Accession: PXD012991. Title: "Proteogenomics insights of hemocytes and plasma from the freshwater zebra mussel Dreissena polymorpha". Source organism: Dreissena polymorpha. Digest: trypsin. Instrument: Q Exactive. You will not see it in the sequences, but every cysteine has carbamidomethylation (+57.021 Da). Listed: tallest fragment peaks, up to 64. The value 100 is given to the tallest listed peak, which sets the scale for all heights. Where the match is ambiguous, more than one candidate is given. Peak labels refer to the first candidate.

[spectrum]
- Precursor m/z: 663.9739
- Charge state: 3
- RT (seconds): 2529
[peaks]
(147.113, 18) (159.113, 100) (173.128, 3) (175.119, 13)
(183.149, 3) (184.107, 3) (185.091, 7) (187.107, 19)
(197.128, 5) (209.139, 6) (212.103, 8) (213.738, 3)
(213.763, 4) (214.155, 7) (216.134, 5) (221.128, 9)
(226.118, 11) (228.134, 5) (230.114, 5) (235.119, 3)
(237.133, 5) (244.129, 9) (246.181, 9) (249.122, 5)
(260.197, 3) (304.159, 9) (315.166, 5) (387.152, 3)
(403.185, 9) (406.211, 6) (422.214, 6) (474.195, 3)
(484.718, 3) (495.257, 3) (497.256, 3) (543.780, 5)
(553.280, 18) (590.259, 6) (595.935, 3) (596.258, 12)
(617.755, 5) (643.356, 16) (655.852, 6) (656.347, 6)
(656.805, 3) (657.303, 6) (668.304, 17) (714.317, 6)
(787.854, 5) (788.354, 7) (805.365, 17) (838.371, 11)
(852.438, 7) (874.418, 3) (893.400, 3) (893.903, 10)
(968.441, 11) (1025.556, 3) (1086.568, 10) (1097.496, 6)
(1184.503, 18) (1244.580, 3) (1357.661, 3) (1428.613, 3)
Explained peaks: 147.113 = y1, 159.113 = a2, 187.107 = b2, 212.103 = internal QT-H2O, 216.134 = internal KS, 221.128 = internal TF-CO, 228.134 = internal VQ, 230.114 = internal QT, 244.129 = internal DK, 246.181 = y2, 249.122 = internal TF, 315.166 = b3, 403.185 = y6^2+, 406.211 = y3, 484.718 = y7^2+, 553.280 = y4, 656.805 = y10^2+, 668.304 = y5, 714.317 = y11^2+, 787.854 = y12^2+, 788.354 = y12^2+ iso1, 805.365 = y6, 838.371 = y13^2+, 893.400 = y14-H2O^2+, 1184.503 = y9
Likeliest peptide: SVQTFDKSEYHDFCVK - 99%
PTMs: only the fixed ones
Monoisotopic mass: 1988.8938 Da
Precursor mass error: +3.0 ppm
Explained intensity: 59%
Protein match: Poly [ADP-ribose] polymerase (DPMN_097140, A0A9D4R635)
Location: 611-626
Taxon: Dreissena polymorpha
Precursor neutral mass: 1988.900 Da